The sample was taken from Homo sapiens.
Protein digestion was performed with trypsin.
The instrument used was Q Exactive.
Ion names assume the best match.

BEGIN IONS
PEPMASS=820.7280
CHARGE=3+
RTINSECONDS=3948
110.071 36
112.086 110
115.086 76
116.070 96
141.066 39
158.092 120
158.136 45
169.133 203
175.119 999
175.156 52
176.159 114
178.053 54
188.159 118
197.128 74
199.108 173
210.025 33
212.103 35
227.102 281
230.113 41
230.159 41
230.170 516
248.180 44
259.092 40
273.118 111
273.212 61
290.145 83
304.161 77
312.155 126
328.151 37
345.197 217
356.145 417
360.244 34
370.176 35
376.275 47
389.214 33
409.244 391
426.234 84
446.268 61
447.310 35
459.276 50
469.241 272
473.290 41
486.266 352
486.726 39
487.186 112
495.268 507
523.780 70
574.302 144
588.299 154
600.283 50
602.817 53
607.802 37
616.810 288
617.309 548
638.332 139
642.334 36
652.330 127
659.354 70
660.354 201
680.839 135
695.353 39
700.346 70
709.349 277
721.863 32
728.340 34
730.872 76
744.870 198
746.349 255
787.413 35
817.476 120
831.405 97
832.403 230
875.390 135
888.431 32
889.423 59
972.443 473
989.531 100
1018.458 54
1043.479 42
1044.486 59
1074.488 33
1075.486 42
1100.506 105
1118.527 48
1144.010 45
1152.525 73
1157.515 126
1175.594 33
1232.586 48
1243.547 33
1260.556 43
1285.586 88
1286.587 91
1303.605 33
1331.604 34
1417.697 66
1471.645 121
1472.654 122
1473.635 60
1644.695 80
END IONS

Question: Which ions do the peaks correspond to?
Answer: {"175.119": "y1 +R", "290.145": "y2 +D", "389.214": "y3 +V", "486.266": "y4 +P", "617.309": "y5 +M", "746.349": "y6 +E", "875.390": "y7 +E", "972.443": "y8 +P", "486.726": "y8++", "1043.479": "y9 +A", "1100.506": "y10 +G", "1157.515": "y11 +G", "1285.586": "y13 +GA", "1471.645": "y15 +GE", "345.197": "b1 +(tmt)-D", "817.476": "b3 +K(tmt)D", "409.244": "b3++", "989.531": "b5 +GD", "495.268": "b5++", "523.780": "b6++ +G", "1175.594": "b7 +E", "588.299": "b7++", "616.810": "b8++ +G", "652.330": "b9++ +A", "680.839": "b10++ +G", "1417.697": "b11 +G", "709.349": "b11++", "744.870": "b12++ +A", "158.092": "y1-NH3", "273.118": "y2-NH3", "469.241": "y4-NH3", "600.283": "y5-NH3", "728.340": "y6-H2O", "607.802": "b8-H2O++", "700.346": "b11-H2O++", "169.133": "int PV-CO", "197.128": "int PV", "199.108": "int PE-CO", "227.102": "int PE", "259.092": "int EE", "312.155": "int PVD", "356.145": "int PEE", "473.290": "int K(tmt)D", "487.186": "int PEEM", "112.086": "immonium R-NH3", "230.170": "intact tag", "1286.587": "y13 13C", "1472.654": "y15 13C"}

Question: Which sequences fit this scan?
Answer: {"(tmt)-DK(tmt)DGDGEGAGGAPEEMPVDR": "99%"}

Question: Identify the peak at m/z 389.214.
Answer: m/z 389.214 corresponds to y3, i.e. the last 3 residues (VDR), charge 1+.

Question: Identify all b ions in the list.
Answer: b1, b3, b5, b6, b7, b8, b9, b10, b11 and b12.